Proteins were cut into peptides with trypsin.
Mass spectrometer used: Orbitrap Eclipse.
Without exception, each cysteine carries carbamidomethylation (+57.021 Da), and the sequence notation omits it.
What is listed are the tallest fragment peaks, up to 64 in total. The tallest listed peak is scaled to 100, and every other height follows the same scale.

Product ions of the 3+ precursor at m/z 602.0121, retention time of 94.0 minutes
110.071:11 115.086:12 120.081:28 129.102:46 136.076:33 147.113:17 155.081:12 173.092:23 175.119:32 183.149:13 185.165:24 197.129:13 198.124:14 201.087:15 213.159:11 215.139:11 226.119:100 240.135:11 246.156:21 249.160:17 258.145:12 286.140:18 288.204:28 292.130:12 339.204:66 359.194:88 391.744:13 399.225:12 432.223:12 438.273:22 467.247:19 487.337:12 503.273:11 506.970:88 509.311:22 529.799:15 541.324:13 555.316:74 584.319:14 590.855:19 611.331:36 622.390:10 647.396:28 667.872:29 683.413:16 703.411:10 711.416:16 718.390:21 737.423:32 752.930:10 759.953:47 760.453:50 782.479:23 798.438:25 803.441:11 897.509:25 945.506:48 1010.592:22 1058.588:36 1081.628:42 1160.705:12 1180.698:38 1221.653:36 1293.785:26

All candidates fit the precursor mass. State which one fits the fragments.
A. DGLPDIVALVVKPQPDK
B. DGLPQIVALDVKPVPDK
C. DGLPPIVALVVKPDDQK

B, namely DGLPQIVALDVKPVPDK.

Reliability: secure
Peak annotations:
- y1, 147.113
- y3, 359.194
- y5, 555.316
- y6, 683.413
- y7, 782.479
- y7^2, 391.744
- y8, 897.509
- y9, 1010.592
- y10, 1081.628
- y10^2, 541.324
- y11, 1180.698
- y11^2, 590.855
- y12, 1293.785
- y12^2, 647.396
- y13^2, 711.416
- y14^2, 759.953
- y14^3, 506.970
- b3, 286.140
- y1-18, 129.102
- a3, 258.145
- LPQ internal, 339.204
- VALD internal, 399.225
- PQIV internal, 438.273
- PQIVA internal, 509.311
- PQIVAL internal, 622.390
- y14^2 13C, 760.453
Further peaks fit a co-eluting peptide: AETGIIYIDEVDKIAR, charge 3, m/z 602.66; its peaks: y1 175.119, b2 201.087, y2 246.156, y4 487.337, y8 945.506, y9 1058.588, y10 1221.653